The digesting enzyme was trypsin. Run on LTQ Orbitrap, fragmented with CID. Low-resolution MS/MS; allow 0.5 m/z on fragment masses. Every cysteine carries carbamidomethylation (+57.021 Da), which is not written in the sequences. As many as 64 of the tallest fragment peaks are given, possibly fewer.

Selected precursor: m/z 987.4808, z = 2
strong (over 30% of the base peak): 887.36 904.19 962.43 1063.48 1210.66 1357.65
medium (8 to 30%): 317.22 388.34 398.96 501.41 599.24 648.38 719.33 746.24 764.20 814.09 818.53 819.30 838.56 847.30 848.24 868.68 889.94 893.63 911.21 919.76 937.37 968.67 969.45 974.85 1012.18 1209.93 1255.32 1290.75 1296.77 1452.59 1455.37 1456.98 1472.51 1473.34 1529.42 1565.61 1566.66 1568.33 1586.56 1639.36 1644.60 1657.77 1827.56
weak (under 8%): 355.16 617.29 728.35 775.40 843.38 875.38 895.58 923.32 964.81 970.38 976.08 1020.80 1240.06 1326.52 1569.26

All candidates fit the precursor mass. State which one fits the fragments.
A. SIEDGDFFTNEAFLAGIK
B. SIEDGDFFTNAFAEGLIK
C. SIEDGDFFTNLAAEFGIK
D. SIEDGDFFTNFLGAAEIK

The answer is A.

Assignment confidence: almost certain
Explained peaks: 317.22: y3 | 388.34: y4 | 501.41: y5 | 599.24: b6-H2O | 617.29: b6 | 648.38: y6 | 719.33: y7 | 746.24: b7-H2O | 764.20: b7 | 887.36: y16 2+ | 911.21: b8 | 962.43: y9 | 1012.18: b9 | 1063.48: y10 | 1210.66: y11 | 1255.32: b11 | 1326.52: b12 | 1357.65: y12 | 1455.37: b13-H2O | 1472.51: y13 | 1473.34: b13 | 1529.42: y14 | 1586.56: b14 | 1644.60: y15 | 1657.77: b15 | 1827.56: b17